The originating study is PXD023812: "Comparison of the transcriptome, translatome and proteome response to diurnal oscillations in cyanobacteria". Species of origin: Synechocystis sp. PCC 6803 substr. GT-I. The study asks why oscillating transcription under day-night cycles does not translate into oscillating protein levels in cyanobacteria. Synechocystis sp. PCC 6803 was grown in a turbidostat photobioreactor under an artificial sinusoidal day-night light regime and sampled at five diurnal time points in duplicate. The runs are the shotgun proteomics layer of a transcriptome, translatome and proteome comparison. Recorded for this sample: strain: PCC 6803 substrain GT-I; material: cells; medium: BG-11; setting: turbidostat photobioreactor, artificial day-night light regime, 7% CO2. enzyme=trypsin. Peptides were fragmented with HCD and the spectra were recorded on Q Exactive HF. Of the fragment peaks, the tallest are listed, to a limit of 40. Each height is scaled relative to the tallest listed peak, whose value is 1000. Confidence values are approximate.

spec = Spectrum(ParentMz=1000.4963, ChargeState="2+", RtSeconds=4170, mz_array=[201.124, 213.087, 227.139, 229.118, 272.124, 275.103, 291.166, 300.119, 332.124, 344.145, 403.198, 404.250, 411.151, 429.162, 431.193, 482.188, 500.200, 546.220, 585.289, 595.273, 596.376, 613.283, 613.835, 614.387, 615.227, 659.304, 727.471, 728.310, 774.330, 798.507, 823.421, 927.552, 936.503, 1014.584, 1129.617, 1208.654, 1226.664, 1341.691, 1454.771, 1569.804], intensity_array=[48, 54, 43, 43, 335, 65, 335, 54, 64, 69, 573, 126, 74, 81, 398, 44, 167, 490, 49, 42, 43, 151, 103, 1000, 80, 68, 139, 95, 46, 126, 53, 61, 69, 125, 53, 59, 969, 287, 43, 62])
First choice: [Gln->pyro-Glu]-QYGVDLDPDSEALPLIGSK
ID confidence: confident, 99%
Modified residues: cyclisation to pyroglutamate on the N-terminus | Chemical formula: C89H138N20O32 | Calculated mass: 1998.9786 Da | Precursor error: -0.3 ppm | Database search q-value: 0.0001 | Source protein: Aspartate aminotransferase (aspC, Q55679) | Residues: 89-107 | Taxon: Synechocystis sp. | Observed mass: 1998.978 Da | Order taken from the database: Q1-Y2, P14-L15, G17-K19
Matched peaks:
201.124,int DL-CO
213.087,int DP
229.118,int DL
272.124,int GVD
275.103,b2
291.166,y3
300.119,int PDS
332.124,b3
344.145,int DLD
403.198,a4
404.250,y4
429.162,int PDSE
431.193,b4
500.200,int PDSEA
546.220,b5
596.376,y6-H2O
613.283,int PDSEAL
613.835,y12^2+
614.387,y6
659.304,b6
727.471,y7
774.330,b7
798.507,y8
927.552,y9
1014.584,y10
1129.617,y11
1208.654,y12-H2O
1226.664,y12
1341.691,y13
1454.771,y14
1569.804,y15